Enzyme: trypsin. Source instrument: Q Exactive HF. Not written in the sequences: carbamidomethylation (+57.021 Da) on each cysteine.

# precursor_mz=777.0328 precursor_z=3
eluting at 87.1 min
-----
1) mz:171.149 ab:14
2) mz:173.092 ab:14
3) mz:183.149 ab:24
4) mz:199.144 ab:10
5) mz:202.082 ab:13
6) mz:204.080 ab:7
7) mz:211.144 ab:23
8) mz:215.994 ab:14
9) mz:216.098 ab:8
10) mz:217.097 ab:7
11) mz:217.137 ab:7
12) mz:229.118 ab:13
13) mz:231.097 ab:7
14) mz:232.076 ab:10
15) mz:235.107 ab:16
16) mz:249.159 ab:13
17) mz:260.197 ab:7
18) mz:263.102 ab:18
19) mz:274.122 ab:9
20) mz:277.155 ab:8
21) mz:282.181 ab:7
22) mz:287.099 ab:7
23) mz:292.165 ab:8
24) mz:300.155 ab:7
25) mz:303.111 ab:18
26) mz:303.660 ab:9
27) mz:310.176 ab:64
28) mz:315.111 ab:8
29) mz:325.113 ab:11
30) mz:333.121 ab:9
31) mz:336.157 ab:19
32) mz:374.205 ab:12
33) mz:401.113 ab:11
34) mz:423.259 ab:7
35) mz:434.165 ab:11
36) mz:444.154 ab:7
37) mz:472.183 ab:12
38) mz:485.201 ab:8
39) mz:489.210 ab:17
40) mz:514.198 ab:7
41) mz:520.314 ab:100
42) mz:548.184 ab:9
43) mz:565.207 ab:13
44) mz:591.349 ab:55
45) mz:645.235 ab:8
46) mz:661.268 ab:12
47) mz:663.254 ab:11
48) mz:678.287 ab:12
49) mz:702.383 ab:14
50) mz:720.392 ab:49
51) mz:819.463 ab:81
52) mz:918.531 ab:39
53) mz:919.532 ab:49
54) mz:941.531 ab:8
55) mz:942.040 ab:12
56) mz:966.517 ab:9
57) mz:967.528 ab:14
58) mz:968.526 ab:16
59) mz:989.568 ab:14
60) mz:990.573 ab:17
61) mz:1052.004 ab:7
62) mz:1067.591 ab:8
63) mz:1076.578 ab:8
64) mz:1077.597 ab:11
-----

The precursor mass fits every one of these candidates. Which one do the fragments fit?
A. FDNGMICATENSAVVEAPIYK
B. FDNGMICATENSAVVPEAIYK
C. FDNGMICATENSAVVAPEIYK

Chosen: A (FDNGMICATENSAVVEAPIYK).

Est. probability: 99%
Annotated peaks: 171.149 internal-VV-CO, 173.092 internal-AT, 183.149 internal-PI-CO, 199.144 internal-VV, 202.082 internal-NS, 204.080 internal-CA-CO, 211.144 internal-PI, 229.118 internal-VE, 231.097 internal-TE, 232.076 internal-CA, 235.107 a2, 249.159 internal-IY-CO, 263.102 b2, 274.122 internal-IC, 277.155 internal-IY, 282.181 internal-API, 287.099 internal-DNG, 292.165 y2-H2O, 300.155 internal-VEA, 303.111 internal-NGM, 310.176 y2, 315.111 internal-CAT-H2O, 333.121 internal-CAT, 374.205 internal-PIY, 423.259 y3, 434.165 b4, 520.314 y4, 548.184 b5-NH3, 565.207 b5, 591.349 y5, 661.268 b6-NH3, 678.287 b6, 702.383 y6-H2O, 720.392 y6, 819.463 y7, 918.531 y8, 989.568 y9, 1076.578 y10